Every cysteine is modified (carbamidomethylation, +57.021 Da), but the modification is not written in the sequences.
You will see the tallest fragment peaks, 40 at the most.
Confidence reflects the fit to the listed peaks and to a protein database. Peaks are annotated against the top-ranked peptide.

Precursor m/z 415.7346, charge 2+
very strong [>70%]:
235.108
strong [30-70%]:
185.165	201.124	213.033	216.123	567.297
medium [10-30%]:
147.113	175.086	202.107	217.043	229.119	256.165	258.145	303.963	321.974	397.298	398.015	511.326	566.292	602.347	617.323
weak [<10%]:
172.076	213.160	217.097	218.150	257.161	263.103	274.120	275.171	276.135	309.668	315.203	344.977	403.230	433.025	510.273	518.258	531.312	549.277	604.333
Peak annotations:
m/z 147.113: y1
m/z 201.124: a2
m/z 218.150: y2
m/z 229.119: b2
m/z 531.312: y5
m/z 602.347: y6
Sequences that fit:
1. DLAAIEAK 95%
PTMs: none; Chemical formula: C36H63N9O13; Calculated mass: 829.4545 Da; Precursor error: +0.1 ppm; Explained intensity: 17%; Cleavages seen: 4 of 7; Protein: Spectrin beta chain (sptbn1, A0AB13A3L2); Residues: 925-932; Species: Danio rerio; Stretches of unproven order: D1-L2, A4-E6

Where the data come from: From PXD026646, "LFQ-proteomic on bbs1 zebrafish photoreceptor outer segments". Sample species: Danio rerio. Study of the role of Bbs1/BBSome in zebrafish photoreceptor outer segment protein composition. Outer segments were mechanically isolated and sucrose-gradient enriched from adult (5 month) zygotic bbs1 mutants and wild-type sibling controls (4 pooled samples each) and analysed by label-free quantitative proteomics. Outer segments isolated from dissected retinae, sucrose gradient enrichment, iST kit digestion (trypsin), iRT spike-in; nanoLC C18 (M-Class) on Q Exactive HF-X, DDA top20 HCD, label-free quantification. Conditions of this sample: material: photoreceptor outer segments (retina); genotype: wild type sibling; time: adult, 5 months; extract: sucrose gradient enriched outer segments. enzyme=trypsin. Dissociation method: HCD.